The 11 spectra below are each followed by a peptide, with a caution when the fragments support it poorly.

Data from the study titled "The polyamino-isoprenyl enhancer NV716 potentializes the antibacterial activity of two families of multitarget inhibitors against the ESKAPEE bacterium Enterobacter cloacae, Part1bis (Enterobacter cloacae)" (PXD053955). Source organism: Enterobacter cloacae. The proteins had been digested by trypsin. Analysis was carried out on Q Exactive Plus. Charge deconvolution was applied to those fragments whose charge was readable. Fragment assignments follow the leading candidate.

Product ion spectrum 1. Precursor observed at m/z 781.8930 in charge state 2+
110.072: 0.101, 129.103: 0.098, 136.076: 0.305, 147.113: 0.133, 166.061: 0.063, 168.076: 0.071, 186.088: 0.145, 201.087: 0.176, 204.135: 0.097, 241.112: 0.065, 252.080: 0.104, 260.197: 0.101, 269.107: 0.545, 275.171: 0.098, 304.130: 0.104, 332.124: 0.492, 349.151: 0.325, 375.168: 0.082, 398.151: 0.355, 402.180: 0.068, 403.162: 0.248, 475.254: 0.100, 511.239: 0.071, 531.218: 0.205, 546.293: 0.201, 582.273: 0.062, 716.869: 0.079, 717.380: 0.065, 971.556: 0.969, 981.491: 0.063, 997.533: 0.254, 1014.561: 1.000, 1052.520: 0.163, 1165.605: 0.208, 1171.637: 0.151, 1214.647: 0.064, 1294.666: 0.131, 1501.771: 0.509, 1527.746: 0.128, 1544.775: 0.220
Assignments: 147.11 (y(1) +K) | 204.14 (y(2) +G) | 275.17 (y(3) +A) | 475.25 (y(5) +AE) | 546.29 (y(6) +A) | 717.38 (y(7) +K[Carbamyl]) | 1014.56 (y(10) +PSL) | 1214.65 (y(12) +AE) | 186.09 (b(2) +QG) | 349.15 (b(3) +Y) | 129.10 (y(1)-H2O) | 997.53 (y(10)-NH3) | 168.08 (b(2)-H2O) | 332.12 (b(3)-NH3) | 402.18 (b(4)-H2O) | 403.16 (b(4)-NH3) | 531.22 (b(5)-H2O) | 201.09 (internal AE) | 136.08 (imm(Y))
Possible identities:
  QGYAEPSLK[Carbamyl]AAEAGK | 0.90
Mass error: -1.4 ppm | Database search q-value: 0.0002

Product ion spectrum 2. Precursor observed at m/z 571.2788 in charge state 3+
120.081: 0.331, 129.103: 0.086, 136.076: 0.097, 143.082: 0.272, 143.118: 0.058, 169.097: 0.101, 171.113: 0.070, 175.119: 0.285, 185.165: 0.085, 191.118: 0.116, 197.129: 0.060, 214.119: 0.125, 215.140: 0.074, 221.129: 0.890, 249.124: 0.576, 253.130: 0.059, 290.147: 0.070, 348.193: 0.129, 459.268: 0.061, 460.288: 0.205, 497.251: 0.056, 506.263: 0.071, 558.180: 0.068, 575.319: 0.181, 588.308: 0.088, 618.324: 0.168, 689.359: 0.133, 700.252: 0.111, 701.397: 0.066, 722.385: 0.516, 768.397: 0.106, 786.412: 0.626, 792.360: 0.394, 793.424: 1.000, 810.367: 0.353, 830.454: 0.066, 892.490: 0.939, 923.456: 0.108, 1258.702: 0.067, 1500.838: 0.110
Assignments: 175.12 (y(1) +R) | 290.15 (y(2) +D) | 618.32 (y(5) +SQI) | 689.36 (y(6) +A) | 786.41 (y(7) +P) | 143.08 (b(2) +AA) | 214.12 (b(3) +A) | 700.25 (b(7)) | 768.40 (y(7)-H2O) | 120.08 (imm(F))
Possible identities:
  AAAFEGELIPASQIDR with an aluminium ion in place of three protons (+23.958 Da); the site is not settled | 0.90

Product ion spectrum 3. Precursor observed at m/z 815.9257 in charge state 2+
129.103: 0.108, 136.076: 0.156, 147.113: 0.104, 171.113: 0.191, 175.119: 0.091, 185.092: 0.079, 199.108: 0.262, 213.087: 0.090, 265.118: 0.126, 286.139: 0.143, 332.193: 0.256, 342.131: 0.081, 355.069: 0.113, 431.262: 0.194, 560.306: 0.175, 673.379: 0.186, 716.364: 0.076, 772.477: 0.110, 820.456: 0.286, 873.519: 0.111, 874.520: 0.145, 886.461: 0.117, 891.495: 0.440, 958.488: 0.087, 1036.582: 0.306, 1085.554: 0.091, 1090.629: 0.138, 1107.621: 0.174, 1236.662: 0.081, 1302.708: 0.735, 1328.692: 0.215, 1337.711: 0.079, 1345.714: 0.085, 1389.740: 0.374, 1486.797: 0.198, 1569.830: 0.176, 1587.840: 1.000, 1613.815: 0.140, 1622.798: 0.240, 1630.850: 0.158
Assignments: 147.11 (y(1) +K) | 332.19 (y(3) +GQ) | 431.26 (y(4) +V) | 560.31 (y(5) +E) | 820.46 (y(7) +FI) | 891.50 (y(8) +A) | 1345.71 (y(12)) | 199.11 (b(2) +TP) | 286.14 (b(3) +S) | 129.10 (y(1)-H2O) | 1328.69 (y(12)-NH3) | 171.11 (a(2)) | 1630.85 (precursor)
Possible identities:
  TPSPDAK[Carbamyl]AFIEVGQK | 0.65
  [Carbamyl]-TPSPDAKAFIEVGQK | 0.15

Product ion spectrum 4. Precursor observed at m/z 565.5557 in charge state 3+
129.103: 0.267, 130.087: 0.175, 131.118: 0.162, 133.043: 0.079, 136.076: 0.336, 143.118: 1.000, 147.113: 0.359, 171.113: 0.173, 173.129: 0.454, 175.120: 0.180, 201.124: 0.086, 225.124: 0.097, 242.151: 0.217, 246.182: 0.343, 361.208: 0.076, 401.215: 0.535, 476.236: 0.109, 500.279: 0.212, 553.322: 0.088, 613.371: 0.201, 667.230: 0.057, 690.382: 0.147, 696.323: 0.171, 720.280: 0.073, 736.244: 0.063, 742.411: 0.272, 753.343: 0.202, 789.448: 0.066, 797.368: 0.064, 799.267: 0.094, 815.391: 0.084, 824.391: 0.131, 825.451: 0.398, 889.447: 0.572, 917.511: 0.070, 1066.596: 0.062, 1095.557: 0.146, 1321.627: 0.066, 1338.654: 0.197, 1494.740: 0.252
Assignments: 147.11 (y(1) +K) | 246.18 (y(2) +V) | 361.21 (y(3) +D) | 476.24 (y(4) +D) | 696.32 (y(6) +GY) | 797.37 (y(7) +T) | 171.11 (b(2) +GL) | 667.23 (b(6)) | 129.10 (y(1)-H2O) | 130.09 (y(1)-NH3) | 143.12 (a(2)) | 133.04 (imm(C(cam))) | 136.08 (imm(Y))
Possible identities:
  GLNDENC[Carbamidomethyl]ATGYDDVK with an aluminium ion in place of three protons (+23.958 Da); the site is not settled | 0.90

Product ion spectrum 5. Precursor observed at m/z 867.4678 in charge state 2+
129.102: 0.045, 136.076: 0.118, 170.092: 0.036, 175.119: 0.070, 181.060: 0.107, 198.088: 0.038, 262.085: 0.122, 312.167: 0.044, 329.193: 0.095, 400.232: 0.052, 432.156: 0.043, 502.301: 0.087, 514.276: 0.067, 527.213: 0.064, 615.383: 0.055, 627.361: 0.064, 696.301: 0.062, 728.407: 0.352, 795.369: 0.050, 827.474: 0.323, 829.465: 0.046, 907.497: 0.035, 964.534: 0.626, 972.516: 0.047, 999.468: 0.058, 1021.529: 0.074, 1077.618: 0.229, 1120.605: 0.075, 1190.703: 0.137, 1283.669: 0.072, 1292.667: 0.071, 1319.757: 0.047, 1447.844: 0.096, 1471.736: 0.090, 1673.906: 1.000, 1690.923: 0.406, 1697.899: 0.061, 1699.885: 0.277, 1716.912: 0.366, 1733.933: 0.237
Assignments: 175.12 (y(1) +R) | 329.19 (y(3) +PG) | 400.23 (y(4) +A) | 514.28 (y(5) +N) | 627.36 (y(6) +L) | 728.41 (y(7) +T) | 827.47 (y(8) +V) | 964.53 (y(9) +H) | 1077.62 (y(10) +L) | 1190.70 (y(11) +L) | 1319.76 (y(12) +E) | 1447.84 (y(13) +K) | 312.17 (y(3)-NH3) | 527.21 (b(4)-NH3) | 1733.93 (precursor)
Possible identities:
  [Carbamyl]-QDKELLHVTLNAPGR | 0.70
  QDK[Carbamyl]ELLHVTLNAPGR | 0.10

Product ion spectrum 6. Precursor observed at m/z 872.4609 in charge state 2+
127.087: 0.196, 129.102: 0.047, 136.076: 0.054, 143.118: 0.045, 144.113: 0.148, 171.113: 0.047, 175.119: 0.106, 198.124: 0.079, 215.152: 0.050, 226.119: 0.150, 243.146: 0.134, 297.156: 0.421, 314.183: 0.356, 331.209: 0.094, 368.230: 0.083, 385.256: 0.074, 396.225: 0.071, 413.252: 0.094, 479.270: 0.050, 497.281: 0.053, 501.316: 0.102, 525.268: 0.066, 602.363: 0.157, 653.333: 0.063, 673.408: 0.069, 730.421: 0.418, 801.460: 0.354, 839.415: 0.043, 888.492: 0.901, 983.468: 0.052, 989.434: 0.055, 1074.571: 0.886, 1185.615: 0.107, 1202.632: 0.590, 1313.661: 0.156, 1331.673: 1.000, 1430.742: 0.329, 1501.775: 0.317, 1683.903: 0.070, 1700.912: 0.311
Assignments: 175.12 (y(1) +R) | 331.21 (y(3) +GV) | 501.32 (y(5) +GL) | 602.36 (y(6) +T) | 730.42 (y(8) +GA) | 801.46 (y(9) +A) | 888.49 (y(10) +S) | 1074.57 (y(11) +W) | 1202.63 (y(12) +Q) | 1331.67 (y(13) +E) | 1430.74 (y(14) +V) | 1501.78 (y(15) +A) | 243.15 (b(2) +K[Carbamyl]A) | 314.18 (b(3) +A) | 413.25 (b(4) +V) | 1313.66 (y(13)-H2O) | 226.12 (b(2)-NH3) | 297.16 (b(3)-NH3) | 396.23 (b(4)-NH3) | 525.27 (b(5)-NH3) | 653.33 (b(6)-NH3) | 144.11 (a(1)) | 215.15 (a(2)) | 385.26 (a(4)) | 143.12 (internal AV-CO) | 171.11 (internal AV)
Possible identities:
  K[Carbamyl]AAVEQWSAGATGLGVR | 0.70
  [Carbamyl]-KAAVEQWSAGATGLGVR | 0.20

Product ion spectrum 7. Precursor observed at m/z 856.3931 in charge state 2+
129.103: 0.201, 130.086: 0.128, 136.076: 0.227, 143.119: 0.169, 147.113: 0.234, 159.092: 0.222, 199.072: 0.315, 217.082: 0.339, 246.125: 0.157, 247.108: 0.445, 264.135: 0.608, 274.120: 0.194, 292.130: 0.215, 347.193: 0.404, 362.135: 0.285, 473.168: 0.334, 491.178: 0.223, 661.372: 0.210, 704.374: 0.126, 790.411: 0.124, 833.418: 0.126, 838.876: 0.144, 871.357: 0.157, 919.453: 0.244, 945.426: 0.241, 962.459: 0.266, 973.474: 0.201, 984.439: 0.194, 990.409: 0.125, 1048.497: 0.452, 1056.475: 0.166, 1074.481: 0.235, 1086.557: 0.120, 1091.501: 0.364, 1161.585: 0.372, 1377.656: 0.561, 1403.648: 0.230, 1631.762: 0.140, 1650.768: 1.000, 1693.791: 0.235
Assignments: 147.11 (y(1) +K) | 347.19 (y(3) +AE) | 704.37 (y(5) +WK[Carbamyl]) | 833.42 (y(6) +E) | 962.46 (y(7) +E) | 1091.50 (y(8) +E) | 292.13 (b(2) +QY) | 129.10 (y(1)-H2O) | 130.09 (y(1)-NH3) | 945.43 (y(7)-NH3) | 1074.48 (y(8)-NH3) | 274.12 (b(2)-H2O) | 362.14 (b(3)-NH3) | 491.18 (b(4)-NH3) | 990.41 (b(8)-H2O) | 264.14 (a(2)) | 199.07 (internal SE-H2O) | 217.08 (internal SE) | 136.08 (imm(Y)) | 159.09 (imm(W))
Possible identities:
  QYSELEEEWK[Carbamyl]AEK | 0.85
Mass error: -1.2 ppm | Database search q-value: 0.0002

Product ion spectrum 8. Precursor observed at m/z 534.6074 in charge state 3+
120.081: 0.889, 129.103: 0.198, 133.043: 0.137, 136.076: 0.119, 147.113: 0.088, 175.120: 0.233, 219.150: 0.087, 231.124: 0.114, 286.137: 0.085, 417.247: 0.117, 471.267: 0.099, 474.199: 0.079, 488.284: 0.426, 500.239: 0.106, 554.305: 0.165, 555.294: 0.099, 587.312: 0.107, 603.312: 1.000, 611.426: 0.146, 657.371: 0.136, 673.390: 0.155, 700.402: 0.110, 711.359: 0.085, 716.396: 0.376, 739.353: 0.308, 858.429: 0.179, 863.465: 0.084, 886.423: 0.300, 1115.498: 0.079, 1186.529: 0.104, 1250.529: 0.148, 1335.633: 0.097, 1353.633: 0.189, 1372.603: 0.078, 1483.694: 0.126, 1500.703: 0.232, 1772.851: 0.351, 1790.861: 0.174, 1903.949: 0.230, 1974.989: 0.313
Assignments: 175.12 (y(1) +R) | 417.25 (y(3) +IE) | 488.28 (y(4) +A) | 603.31 (y(5) +D) | 716.40 (y(6) +I) | 863.47 (y(7) +F) | 739.35 (b(7)) | 886.42 (b(8) +F) | 711.36 (a(7)) | 858.43 (a(8)) | 474.20 (internal PN[Deamidated]GGF) | 120.08 (imm(F))
Possible identities:
  KHPN[Deamidated]GGFFIDAIER | 0.80

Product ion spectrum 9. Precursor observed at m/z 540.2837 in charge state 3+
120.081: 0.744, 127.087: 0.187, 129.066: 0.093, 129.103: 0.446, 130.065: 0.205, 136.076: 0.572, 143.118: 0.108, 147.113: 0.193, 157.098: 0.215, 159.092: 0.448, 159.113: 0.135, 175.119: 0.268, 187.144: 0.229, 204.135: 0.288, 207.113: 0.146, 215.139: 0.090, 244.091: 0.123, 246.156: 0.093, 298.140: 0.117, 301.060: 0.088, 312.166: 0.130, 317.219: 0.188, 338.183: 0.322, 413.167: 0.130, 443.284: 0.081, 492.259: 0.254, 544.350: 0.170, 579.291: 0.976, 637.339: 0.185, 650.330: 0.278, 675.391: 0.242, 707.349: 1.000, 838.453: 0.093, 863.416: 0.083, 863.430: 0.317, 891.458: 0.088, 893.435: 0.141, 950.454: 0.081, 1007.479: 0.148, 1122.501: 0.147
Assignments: 147.11 (y(1) +K) | 204.14 (y(2) +G) | 317.22 (y(3) +L) | 159.11 (y(3)²⁺) | 544.35 (y(5) +NI) | 675.39 (y(6) +M) | 838.45 (y(7) +Y) | 579.29 (b(5)) | 129.10 (y(1)-H2O) | 136.08 (imm(Y))
Possible identities:
  AK[Carbamyl]QHATTYMNILGK | 0.60
  [Carbamyl]-AKQHATTYMNILGK | 0.25

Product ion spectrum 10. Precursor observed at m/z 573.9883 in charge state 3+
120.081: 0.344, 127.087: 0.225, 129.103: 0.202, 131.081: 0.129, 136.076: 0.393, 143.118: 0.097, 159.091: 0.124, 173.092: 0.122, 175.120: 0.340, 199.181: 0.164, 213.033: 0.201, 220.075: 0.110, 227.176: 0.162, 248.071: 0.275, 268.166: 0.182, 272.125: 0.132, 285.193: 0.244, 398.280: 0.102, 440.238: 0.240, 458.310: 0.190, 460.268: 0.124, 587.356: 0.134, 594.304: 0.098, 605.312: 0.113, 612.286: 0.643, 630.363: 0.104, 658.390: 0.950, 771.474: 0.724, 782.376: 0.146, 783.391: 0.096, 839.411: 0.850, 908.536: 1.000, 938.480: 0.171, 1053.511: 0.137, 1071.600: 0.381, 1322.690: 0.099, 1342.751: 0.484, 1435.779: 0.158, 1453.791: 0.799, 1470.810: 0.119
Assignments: 175.12 (y(1) +R) | 440.24 (y(4) +AHG) | 612.29 (y(6) +GD) | 839.41 (y(9) +GGI) | 938.48 (y(10) +V) | 1053.51 (y(11) +D) | 605.31 (y(13)²⁺ +GV) | 1322.69 (y(14) +L) | 1435.78 (y(15) +L) | 285.19 (b(2) +LK[Carbamyl]) | 398.28 (b(3) +L) | 268.17 (b(2)-NH3) | 1470.81 (b(15)-H2O) | 272.13 (internal GVD)
Possible identities:
  LK[Carbamyl]LLGVDVGGIGDAHGR | 0.80
  [Carbamyl]-LKLLGVDVGGIGDAHGR | 0.10

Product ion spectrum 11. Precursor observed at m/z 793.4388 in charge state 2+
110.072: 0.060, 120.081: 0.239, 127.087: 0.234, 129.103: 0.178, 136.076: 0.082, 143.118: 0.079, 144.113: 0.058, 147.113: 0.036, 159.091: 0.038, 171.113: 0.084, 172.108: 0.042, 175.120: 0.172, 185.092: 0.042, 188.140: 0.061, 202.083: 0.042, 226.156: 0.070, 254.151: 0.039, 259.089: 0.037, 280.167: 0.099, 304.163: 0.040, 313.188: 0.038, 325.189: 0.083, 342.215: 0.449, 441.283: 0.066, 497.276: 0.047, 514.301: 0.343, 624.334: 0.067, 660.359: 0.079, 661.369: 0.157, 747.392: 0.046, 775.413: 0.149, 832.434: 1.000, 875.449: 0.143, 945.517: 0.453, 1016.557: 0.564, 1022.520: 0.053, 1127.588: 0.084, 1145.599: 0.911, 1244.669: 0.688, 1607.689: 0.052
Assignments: 175.12 (y(1) +R) | 304.16 (y(2) +E) | 514.30 (y(4) +PI) | 661.37 (y(5) +F) | 775.41 (y(6) +N) | 832.43 (y(7) +G) | 945.52 (y(8) +L) | 1016.56 (y(9) +A) | 1145.60 (y(10) +E) | 1244.67 (y(11) +V) | 171.11 (b(2) +GI) | 342.22 (b(3) +K[Carbamyl]) | 441.28 (b(4) +V) | 497.28 (y(4)-NH3) | 1127.59 (y(10)-H2O) | 325.19 (b(3)-NH3) | 624.33 (b(6)-NH3) | 143.12 (a(2)) | 120.08 (imm(F))
Possible identities:
  GIK[Carbamyl]VEALGNFPIER | 0.90
Mass error: +0.4 ppm